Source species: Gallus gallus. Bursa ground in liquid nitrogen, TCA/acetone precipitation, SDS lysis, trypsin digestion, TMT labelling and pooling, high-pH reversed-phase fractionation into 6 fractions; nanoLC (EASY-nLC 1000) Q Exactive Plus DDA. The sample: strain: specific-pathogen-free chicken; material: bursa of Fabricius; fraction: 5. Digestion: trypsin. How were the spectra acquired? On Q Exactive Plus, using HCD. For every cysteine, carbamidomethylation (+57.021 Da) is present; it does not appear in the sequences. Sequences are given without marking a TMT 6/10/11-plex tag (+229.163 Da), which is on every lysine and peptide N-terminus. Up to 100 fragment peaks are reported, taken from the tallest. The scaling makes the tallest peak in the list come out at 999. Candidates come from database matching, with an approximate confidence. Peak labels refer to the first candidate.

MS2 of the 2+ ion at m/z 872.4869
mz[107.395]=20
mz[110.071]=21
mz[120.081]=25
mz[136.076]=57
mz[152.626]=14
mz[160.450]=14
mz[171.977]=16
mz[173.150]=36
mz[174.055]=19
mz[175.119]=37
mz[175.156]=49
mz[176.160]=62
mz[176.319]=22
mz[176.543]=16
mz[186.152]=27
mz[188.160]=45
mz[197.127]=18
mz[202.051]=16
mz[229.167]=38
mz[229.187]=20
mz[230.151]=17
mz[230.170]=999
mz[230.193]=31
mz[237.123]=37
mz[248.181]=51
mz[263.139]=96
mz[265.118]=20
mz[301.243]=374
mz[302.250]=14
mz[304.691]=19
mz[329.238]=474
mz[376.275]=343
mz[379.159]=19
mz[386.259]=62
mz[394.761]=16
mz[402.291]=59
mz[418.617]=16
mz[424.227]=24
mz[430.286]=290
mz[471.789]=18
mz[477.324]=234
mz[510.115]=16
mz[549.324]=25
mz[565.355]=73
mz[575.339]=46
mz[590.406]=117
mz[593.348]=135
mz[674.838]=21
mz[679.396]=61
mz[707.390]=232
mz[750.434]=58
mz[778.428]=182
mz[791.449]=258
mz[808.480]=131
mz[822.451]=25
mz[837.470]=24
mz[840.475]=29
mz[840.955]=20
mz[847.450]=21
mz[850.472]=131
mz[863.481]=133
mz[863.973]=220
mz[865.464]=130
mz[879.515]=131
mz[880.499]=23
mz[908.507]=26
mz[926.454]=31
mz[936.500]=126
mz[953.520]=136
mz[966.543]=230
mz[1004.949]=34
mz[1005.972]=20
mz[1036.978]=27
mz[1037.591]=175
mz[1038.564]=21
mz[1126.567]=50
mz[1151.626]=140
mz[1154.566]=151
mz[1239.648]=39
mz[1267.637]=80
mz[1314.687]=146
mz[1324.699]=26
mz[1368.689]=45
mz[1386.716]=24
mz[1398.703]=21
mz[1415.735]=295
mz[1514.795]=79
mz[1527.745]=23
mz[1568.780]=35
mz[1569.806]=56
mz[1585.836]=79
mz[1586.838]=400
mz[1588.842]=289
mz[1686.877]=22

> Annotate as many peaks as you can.
- y1 +K, 376.275
- y2 +T, 477.324
- y3 +L, 590.406
- y4 +W[Dioxidation], 808.480
- y5 +A, 879.515
- y6 +S, 966.543
- y8 +NA, 1151.626
- y9 +Y, 1314.687
- y10 +T, 1415.735
- b1 +V, 329.238
- b2 +T, 430.286
- b3 +Y, 593.348
- b4 +N, 707.390
- b5 +A, 778.428
- b6 +S, 865.464
- b7 +A, 936.500
- b8 +W[Dioxidation], 1154.566
- b10 +LT, 1368.689
- y4-NH3, 791.449
- y10-NH3, 1398.703
- b3-H2O, 575.339
- b6-H2O, 847.450
- a1, 301.243
- a2, 402.291
- a3, 565.355
- a4, 679.396
- a5, 750.434
- a6, 837.470
- a7, 908.507
- a8, 1126.567
- prec-H2O++, 863.481
- prec-NH3++, 863.973
- int(TY-CO), 237.123
- int(TY), 265.118
- int(TYN), 379.159
- Imm-Y, 136.076
- tag ion, 230.170

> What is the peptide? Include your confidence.
VTYNASAW[Dioxidation]LTK
How sure: good, 90%

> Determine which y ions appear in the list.
y1, y2, y3, y4, y5, y6, y8, y9 and y10.

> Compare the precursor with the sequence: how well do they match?
We calculate m/z 872.4877, so the error is -0.9 ppm.